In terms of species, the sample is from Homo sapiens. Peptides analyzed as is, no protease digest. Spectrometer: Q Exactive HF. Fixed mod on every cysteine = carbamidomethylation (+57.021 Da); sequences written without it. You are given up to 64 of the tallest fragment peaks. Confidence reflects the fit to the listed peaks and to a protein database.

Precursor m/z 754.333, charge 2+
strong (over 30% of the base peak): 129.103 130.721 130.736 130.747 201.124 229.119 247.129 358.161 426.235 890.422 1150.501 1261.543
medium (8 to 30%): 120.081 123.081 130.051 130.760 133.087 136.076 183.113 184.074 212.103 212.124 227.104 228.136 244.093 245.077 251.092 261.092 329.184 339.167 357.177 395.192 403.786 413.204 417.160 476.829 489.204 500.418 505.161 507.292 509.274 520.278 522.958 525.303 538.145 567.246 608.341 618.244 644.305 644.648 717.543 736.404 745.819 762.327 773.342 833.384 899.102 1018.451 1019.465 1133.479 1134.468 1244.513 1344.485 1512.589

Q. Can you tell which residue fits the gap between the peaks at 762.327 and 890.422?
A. Subtraction gives 128.095, which matches the residue mass of lysine (K) (128.095).

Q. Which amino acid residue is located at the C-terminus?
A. Aspartate [D].

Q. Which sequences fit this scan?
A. {"LDEMEKSGQDQLD": 0.99}

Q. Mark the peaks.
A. 201.124 = a2; 229.119 = b2; 244.093 = internal QD; 245.077 = internal DE; 247.129 = y2; 261.092 = internal EM; 357.177 = y3-H2O; 358.161 = b3; 489.204 = b4; 505.161 = internal DEME; 567.246 = b10²⁺; 618.244 = b5; 745.819 = prec-NH3²⁺; 762.327 = y7; 890.422 = y8; 1018.451 = b9; 1019.465 = y9; 1133.479 = b10; 1150.501 = y10; 1244.513 = b11-NH3; 1261.543 = b11

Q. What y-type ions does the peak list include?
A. y2, y7, y8, y9 and y10.

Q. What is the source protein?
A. Centrosomal protein of 131 kDa (CEP131, Q9UPN4), residues 536 to 548.

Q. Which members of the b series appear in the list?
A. b2, b3, b4, b5, b9, b10 and b11.